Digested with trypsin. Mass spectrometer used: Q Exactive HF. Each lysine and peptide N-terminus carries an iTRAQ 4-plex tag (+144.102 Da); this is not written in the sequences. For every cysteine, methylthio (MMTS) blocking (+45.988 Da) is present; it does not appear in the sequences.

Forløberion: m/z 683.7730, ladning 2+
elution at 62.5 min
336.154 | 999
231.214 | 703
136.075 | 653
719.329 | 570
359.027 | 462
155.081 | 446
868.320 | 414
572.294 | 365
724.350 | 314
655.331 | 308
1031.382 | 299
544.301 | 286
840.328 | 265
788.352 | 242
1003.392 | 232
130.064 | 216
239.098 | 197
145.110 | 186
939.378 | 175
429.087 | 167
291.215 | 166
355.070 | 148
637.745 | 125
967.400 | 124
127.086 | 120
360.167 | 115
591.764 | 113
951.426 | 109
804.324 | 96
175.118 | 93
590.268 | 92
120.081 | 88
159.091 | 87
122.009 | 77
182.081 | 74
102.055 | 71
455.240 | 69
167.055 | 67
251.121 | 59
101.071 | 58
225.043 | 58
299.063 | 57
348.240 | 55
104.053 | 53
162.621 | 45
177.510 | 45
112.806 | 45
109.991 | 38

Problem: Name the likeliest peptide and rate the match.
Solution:
#1 SGPWM[Oxidation]CYPGY | almost certain, 99%

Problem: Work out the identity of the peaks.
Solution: y(1) at 182.081, y(3) at 336.154, b(4) at 572.294, b(5) at 719.329, b(6) at 868.320, b(7) at 1031.382, b(5)-CH4SO at 655.331, b(6)-CH4SO at 804.324, a(4) at 544.301, a(6) at 840.328, a(7) at 1003.392, M immonium at 104.053, Y immonium at 136.075, W immonium at 159.091, tag ion at 145.110

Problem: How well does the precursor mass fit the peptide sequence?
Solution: With a calculated m/z of 683.7730, the error comes to 0.0 ppm.

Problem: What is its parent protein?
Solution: Alpha-amylase inhibitor WDAI-3 (IHA-B1-2, P10846, Triticum aestivum), residues 1 to 10 (other genes whose proteins hold it: 17).

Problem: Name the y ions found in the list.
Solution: y1 and y3.